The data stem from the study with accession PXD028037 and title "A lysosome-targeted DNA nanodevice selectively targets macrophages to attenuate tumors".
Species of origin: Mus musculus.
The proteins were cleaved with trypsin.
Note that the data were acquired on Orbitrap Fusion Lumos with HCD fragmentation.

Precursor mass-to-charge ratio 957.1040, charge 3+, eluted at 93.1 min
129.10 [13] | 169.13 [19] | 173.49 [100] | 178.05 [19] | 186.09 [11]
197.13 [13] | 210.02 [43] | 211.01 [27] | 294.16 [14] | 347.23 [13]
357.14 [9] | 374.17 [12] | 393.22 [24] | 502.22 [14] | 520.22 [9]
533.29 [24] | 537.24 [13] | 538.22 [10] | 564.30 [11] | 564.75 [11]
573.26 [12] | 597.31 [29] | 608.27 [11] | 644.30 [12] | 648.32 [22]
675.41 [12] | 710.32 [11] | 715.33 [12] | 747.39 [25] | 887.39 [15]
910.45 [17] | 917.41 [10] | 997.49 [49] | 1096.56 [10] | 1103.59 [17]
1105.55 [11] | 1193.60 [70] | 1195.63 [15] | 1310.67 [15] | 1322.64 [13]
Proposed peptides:
#1 STGQQAAADGSTASNAEEPVSYVDGESLK: very strong, 99%
Precursor error: +0.2 ppm
Cleavages seen: 15 of 28
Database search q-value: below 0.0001
Order not fixed by the main ion series: S1-Q4, D9-G10, S11-E17, G25-E26, S27-K29
Explained peaks: 129.10 is y1-18, 169.13 is PV-28 internal, 186.09 is GQ internal, 197.13 is PV internal, 347.23 is y3, 357.14 is b4-17, 374.17 is b4, 502.22 is b5, 533.29 is y5, 573.26 is b6, 597.31 is y11(2+), 644.30 is b7, 648.32 is y6, 715.33 is b8, 747.39 is y7, 887.39 is b10, 910.45 is y8, 997.49 is y9, 1096.56 is y10, 1193.60 is y11, 1322.64 is y12